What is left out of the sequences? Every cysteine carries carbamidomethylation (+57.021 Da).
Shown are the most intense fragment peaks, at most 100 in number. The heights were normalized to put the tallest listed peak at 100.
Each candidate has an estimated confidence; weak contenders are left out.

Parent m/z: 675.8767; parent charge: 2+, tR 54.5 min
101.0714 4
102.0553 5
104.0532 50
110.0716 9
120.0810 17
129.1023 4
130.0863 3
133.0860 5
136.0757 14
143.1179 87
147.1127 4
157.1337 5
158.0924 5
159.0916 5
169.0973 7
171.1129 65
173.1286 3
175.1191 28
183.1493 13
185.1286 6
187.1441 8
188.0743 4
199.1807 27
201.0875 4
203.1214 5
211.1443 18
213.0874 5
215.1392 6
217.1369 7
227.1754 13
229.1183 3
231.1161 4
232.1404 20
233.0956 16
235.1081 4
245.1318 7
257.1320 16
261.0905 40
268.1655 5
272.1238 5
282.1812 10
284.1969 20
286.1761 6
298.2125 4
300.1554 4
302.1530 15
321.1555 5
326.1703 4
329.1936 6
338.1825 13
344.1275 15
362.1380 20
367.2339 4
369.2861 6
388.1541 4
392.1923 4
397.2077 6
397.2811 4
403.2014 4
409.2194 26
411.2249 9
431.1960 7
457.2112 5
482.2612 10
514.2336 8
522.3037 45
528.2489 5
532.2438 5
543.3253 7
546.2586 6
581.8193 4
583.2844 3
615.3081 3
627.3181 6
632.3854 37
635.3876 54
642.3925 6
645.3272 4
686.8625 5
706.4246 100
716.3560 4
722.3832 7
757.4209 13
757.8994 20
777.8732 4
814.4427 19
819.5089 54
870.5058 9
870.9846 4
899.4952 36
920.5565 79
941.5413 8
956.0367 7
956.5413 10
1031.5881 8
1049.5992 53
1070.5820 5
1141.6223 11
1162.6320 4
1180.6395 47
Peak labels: 175.1191 y1, 338.1825 y2, 409.2194 y3, 522.3037 y4, 635.3876 y5, 706.4246 y6, 819.5089 y7, 920.5565 y8, 1049.5992 y9, 1180.6395 y10, 171.1129 b2, 302.1530 b3, 431.1960 b4, 532.2438 b5, 645.3272 b6, 158.0924 y1-NH3, 321.1555 y2-NH3, 392.1923 y3-NH3, 1031.5881 y9-H2O, 1162.6320 y10-H2O, 581.8193 y10-H2O 2+, 514.2336 b5-H2O, 627.3181 b6-H2O, 143.1179 a2, 403.2014 a4, 157.1337 internal LA-CO, 185.1286 internal LA, 187.1441 internal TL-CO, 199.1807 internal II-CO, 203.1214 internal VM-CO, 215.1392 internal TL, 227.1754 internal II, 231.1161 internal VM, 233.0956 internal ME-CO, 235.1081 internal AY, 261.0905 internal ME, 268.1655 internal TLA-H2O, 286.1761 internal TLA, 298.2125 internal LAI, 344.1275 internal MET-H2O, 362.1380 internal MET, 102.0553 immonium E, 104.0532 immonium M, 136.0757 immonium Y
Proposed peptide: AVMETLAIIAYR - 99%
PTMs: none
Chemical formula: C61H103N15O17S
Error: +0.8 ppm
Cleavages seen: 10 of 11
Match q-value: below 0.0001
Protein match: Putative transcriptional regulator (Ypuh-like) (scpB, Q0K9B5)
Species: Cupriavidus necator
Precursor neutral mass: 1349.739 Da
Stretches of unproven order: A1-V2

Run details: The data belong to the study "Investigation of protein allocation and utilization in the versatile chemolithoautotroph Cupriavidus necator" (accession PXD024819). Sampled organism(s): Cupriavidus necator H16. Experimental condition: strain: H16 (DSM 428); genome: GCA_000009285.2; material: whole cells; setting: chemostat steady state; medium: minimal medium, ammonium limitation (fructose carbon source); dilution rate: 0.20 per hour. Digestion enzyme: trypsin. Setup: Q Exactive HF, HCD.